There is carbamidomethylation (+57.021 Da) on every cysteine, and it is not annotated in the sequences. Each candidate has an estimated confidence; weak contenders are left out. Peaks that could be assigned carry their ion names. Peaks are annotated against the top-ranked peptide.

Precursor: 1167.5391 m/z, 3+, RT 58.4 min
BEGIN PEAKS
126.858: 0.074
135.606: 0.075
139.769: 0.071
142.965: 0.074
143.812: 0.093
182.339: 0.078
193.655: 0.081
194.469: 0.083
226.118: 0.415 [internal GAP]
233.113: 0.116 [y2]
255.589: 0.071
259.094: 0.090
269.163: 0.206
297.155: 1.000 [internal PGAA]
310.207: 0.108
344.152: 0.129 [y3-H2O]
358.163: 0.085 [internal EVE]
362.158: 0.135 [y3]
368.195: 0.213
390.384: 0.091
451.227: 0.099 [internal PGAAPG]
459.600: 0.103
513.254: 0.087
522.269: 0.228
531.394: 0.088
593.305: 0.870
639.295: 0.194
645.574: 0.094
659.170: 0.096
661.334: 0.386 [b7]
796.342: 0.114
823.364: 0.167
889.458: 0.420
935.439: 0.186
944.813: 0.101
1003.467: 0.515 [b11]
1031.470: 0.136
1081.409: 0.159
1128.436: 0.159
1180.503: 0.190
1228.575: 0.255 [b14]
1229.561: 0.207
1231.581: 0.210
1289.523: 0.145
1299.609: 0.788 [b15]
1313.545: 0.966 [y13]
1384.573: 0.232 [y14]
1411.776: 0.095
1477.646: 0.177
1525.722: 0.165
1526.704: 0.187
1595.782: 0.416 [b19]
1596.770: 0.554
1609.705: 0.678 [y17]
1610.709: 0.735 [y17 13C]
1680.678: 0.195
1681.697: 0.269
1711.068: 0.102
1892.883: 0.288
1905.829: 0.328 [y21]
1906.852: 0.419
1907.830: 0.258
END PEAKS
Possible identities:
1) IYQAGGAPGGMPGAAPGAAPGAAPGAAPGGDNGPEVEEVD, 90%
Mods: none | Chemical formula: C149H226N42O54S | Calculated monoisotopic mass: 3499.5950 Da | Explained intensity: 47% | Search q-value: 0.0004 | Protein: Probable heat shock protein ssa2 (ssa2, O59855) | Species: Schizosaccharomyces pombe | Observed mass: 3499.595 Da | Order not shown by the fragments: I1-A7, P8-M11, P12-A14, P16-A19, P20-A23, P24-A26, P28-E37, V39-D40

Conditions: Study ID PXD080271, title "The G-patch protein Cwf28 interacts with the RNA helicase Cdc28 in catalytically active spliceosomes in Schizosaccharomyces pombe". The biological material was derived from Schizosaccharomyces pombe. Sample conditions: strain: h- cwf28-TAP::KanMX4; genotype: Cwf28 C-terminally TAP-tagged; material: tandem affinity purification eluate from cells; treatment: bait: Cwf28-TAP; medium: YE + 5S, 32 °C; extract: tandem affinity purification, tryptic digest. enzyme=trypsin. Spectra were recorded on LTQ Orbitrap Elite using HCD fragmentation.